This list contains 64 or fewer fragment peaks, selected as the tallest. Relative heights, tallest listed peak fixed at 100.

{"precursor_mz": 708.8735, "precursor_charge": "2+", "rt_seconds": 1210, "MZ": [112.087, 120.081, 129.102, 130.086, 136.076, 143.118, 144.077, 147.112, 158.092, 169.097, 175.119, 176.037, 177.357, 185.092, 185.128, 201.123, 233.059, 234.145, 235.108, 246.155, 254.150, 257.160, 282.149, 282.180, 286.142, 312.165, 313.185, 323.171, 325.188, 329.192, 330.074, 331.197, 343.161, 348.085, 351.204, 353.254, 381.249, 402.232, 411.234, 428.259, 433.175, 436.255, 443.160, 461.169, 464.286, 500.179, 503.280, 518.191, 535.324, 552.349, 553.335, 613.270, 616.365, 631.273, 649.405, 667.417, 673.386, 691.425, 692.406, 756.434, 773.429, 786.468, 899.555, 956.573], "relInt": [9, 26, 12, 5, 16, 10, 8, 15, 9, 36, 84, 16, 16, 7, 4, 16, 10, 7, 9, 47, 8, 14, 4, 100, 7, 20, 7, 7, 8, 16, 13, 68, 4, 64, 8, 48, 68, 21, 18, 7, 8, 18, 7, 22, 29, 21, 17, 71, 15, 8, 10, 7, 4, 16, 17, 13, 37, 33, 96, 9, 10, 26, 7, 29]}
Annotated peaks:
  147.112 y1 +K
  234.145 y2 +S
  331.197 y3 +P
  402.232 y4 +A
  503.280 y5 +T
  616.365 y6 +I
  673.386 y7 +G
  786.468 y8 +L
  899.555 y9 +L
  956.573 y10 +G
  176.037 b1 +[+27.9949]-M[+15.9949]
  233.059 b2 +G
  348.085 b3 +D
  461.169 b4 +L
  518.191 b5 +G
  631.273 b6 +L
  129.102 y1-H2O
  130.086 y1-NH3
  313.185 y3-H2O
  330.074 b3-H2O
  443.160 b4-H2O
  500.179 b5-H2O
  433.175 a4
  286.142 GDL internal
  343.161 GDLG internal
Best match: [+27.9949]-M[+15.9949]GDLGLLGITAPSK
Assignment confidence: 85%
Chemical formula: C61H105N15O21S
Mass error: -0.4 ppm
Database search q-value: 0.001
Taxon: Dictyostelium discoideum
Measured neutral mass: 1415.732 Da
Order not shown by the fragments: none

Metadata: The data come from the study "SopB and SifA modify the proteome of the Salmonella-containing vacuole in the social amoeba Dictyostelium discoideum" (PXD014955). Organisms in this study: Dictyostelium discoideum and Salmonella enterica subsp. enterica serovar Typhimurium str. 14028S. Digestion of the proteins employed trypsin. Fragmentation was carried out by HCD, with Q Exactive as the instrument.